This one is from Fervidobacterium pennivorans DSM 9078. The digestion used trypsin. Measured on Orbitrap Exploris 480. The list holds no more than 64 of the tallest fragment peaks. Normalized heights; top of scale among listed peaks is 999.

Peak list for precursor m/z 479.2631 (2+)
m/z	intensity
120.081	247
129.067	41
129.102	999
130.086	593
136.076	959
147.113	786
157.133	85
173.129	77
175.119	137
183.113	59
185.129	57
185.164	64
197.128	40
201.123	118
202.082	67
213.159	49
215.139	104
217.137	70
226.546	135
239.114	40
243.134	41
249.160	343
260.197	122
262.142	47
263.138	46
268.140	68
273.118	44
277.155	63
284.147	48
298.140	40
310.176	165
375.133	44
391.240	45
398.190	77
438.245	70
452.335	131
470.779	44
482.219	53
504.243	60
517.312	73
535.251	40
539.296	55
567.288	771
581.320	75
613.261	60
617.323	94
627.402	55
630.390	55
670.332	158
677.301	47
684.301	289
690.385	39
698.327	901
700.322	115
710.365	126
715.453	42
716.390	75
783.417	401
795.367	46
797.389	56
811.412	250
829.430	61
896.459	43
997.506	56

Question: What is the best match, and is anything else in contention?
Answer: [-17.0265]-QRVAEMIK (high, 99%)

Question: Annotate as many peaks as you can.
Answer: 129.102 is y(1)-H2O | 130.086 is y(1)-NH3 | 147.113 is y(1) | 260.197 is y(2) | 268.140 is b(2) | 284.147 is b(5)++ | 391.240 is y(3) | 438.245 is b(4) | 539.296 is a(5) | 567.288 is b(5) | 670.332 is a(6) | 690.385 is y(6) | 698.327 is b(6) | 783.417 is a(7) | 811.412 is b(7)

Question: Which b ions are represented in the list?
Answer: b2, b4, b5, b6 and b7.